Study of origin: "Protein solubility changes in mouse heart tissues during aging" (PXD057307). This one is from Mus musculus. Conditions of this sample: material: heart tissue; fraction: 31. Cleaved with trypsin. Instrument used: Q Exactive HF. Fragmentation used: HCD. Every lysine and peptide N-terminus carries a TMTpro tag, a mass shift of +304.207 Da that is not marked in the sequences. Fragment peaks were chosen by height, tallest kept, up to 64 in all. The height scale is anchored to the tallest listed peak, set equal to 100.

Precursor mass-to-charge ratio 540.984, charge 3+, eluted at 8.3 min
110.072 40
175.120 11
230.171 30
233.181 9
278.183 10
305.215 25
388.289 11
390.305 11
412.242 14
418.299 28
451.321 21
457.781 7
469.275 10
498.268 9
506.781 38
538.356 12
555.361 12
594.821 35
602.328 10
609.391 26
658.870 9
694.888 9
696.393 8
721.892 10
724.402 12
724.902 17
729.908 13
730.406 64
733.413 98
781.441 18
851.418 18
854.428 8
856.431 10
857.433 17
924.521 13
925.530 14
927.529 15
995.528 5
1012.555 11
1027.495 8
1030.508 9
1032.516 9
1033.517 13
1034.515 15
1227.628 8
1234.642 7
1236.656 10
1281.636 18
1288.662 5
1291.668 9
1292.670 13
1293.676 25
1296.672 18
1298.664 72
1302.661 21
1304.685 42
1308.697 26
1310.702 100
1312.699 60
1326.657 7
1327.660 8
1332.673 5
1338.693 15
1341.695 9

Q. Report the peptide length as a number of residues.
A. Residue count: 9.

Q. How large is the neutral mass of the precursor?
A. The value is 1619.930 Da, the product of (m/z − 1.00728) and 3.

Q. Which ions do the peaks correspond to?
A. y1+ at 451.321; y2+ at 538.356; y3+ at 609.391; y5+ at 781.441; y6++ at 469.275; y8++ at 602.328; b1+ at 418.299; b2+ at 555.361; b2++ at 278.183; b6+ at 1012.555; b6++ at 506.781; b4-NH3++ at 412.242; b6-NH3+ at 995.528; b6-NH3++ at 498.268; a1+ at 390.305; Imm-H at 110.072; tag ion at 305.215

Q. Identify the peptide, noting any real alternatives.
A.
* LHERGDASK | 0.99

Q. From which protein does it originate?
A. Hydroxyacyl-coenzyme A dehydrogenase, mitochondrial (Hadh, Q61425), residues 233 to 241.

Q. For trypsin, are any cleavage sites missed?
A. The peptide has 1, after R4.

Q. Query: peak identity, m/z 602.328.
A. At m/z 602.328 the ion is y8++, which denotes the last 8 residues (HERGDASK), charge 2+.